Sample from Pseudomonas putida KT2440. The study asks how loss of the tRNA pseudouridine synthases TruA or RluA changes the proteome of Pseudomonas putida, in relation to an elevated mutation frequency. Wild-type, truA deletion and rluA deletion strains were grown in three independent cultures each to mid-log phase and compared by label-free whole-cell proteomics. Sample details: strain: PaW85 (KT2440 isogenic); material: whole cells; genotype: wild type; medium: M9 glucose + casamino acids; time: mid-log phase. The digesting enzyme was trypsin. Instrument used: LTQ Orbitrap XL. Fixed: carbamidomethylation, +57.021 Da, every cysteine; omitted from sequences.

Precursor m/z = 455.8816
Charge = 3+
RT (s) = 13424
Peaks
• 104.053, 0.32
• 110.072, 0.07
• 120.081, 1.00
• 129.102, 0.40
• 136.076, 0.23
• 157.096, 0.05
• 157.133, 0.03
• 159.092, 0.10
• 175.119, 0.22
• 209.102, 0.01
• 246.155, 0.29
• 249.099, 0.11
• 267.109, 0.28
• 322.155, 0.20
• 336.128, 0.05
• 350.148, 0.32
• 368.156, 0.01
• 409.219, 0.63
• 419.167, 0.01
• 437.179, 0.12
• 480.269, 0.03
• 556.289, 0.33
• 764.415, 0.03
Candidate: WYITDMFYAR (firm)
Chemical formula: C66H88N14O16S
Precursor error: +0.5 ppm
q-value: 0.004
Protein match: Outer membrane porin F (oprF, Q88L46)
Location: 141-150
Neutral mass: 1364.623 Da
Order not fixed by the main ion series: W1-Y2, I3-M6
Labelled peaks: 120.081 = immonium F | 409.219 = y3 | 556.289 = y4 | 104.053 = immonium M | 350.148 = b2 | 246.155 = y2 | 136.076 = immonium Y | 175.119 = y1 | 322.155 = a2 | 159.092 = immonium W